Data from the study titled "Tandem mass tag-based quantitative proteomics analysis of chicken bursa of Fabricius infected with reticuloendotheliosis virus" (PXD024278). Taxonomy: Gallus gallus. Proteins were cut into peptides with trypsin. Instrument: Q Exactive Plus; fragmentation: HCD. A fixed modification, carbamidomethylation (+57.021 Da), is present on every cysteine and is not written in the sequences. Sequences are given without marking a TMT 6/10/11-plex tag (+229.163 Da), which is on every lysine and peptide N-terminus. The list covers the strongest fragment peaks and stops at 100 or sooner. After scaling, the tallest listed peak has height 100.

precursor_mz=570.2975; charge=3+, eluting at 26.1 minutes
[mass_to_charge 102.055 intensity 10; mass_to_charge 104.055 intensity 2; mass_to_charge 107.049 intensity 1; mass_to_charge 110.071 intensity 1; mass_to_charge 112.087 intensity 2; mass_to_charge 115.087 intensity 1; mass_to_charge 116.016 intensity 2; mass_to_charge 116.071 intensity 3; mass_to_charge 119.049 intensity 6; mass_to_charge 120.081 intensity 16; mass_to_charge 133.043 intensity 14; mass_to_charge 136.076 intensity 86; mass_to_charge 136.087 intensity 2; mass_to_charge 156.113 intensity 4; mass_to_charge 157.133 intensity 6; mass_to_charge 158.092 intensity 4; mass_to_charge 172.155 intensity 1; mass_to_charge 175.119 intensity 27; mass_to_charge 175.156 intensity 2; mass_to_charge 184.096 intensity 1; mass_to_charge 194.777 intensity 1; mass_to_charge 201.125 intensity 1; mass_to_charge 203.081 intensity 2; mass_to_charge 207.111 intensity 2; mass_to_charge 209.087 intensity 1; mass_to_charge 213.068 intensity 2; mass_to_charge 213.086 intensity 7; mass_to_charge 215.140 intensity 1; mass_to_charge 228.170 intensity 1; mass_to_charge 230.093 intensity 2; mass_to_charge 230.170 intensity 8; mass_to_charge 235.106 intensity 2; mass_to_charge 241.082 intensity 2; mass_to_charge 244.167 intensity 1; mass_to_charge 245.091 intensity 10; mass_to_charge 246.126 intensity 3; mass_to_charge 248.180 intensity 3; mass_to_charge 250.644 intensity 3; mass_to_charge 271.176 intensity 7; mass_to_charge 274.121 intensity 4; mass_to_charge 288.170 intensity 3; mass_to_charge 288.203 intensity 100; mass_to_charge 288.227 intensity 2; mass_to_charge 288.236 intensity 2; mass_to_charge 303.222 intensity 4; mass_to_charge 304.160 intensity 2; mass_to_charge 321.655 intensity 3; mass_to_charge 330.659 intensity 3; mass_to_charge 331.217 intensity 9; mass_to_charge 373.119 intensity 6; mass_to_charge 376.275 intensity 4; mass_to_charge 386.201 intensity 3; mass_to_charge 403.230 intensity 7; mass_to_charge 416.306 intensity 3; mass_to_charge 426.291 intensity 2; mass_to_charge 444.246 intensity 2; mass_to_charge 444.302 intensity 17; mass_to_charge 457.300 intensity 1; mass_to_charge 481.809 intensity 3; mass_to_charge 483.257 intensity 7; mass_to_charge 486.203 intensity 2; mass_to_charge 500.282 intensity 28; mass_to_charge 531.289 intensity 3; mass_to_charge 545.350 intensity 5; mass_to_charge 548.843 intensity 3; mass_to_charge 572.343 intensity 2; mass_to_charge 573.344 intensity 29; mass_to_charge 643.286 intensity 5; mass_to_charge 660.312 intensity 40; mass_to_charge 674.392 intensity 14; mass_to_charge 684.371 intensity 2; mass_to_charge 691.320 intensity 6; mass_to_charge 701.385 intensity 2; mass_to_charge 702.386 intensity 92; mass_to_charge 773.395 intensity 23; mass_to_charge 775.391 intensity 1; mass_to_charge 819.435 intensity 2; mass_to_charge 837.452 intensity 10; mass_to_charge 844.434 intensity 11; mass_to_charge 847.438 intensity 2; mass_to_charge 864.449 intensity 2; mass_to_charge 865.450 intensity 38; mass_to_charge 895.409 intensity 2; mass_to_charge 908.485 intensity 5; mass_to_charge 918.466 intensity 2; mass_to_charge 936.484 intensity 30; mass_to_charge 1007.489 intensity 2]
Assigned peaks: 102.055: immonium E | 112.087: immonium R-NH3 | 133.043: immonium C(cam) | 136.076: immonium Y | 158.092: y(1)-NH3 | 175.119: y(1) | 207.111: internal YA-CO | 213.086: internal PD | 230.170: tag ion | 235.106: internal YA | 246.126: internal IC-CO | 250.644: y(4)(2+) | 271.176: y(2)-NH3 | 274.121: internal IC | 288.203: y(2) | 303.222: a(1) | 321.655: y(5)-H2O(2+) | 330.659: y(5)(2+) | 331.217: b(1) | 373.119: internal CPD | 386.201: y(3)-NH3 | 403.230: y(3) | 416.306: a(2) | 426.291: b(2)-H2O | 444.302: b(2) | 483.257: y(4)-NH3 | 486.203: internal ICPD | 500.282: y(4) | 545.350: a(3) | 573.344: b(3) | 643.286: y(5)-NH3 | 660.312: y(5) | 674.392: a(4) | 684.371: b(4)-H2O | 702.386: b(4) | 773.395: y(6) | 837.452: a(5) | 844.434: y(7) | 847.438: b(5)-H2O | 865.450: b(5) | 908.485: a(6) | 936.484: b(6) | 1007.489: y(8)
Candidates: {"TLEEYAICPDLR": "almost certain"}
Modifications: only the fixed ones
Molecular formula: C72[13C]4H122N17[15N]O24S
Mass error: +0.1 ppm
Bond coverage: 11 of 11
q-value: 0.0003
Source protein: Phosphoglucomutase 5 (PGM5, A0A8V0YJR4)
Protein's organism: Gallus gallus
Neutral mass: 1707.871 Da
Residues the ladder does not order: none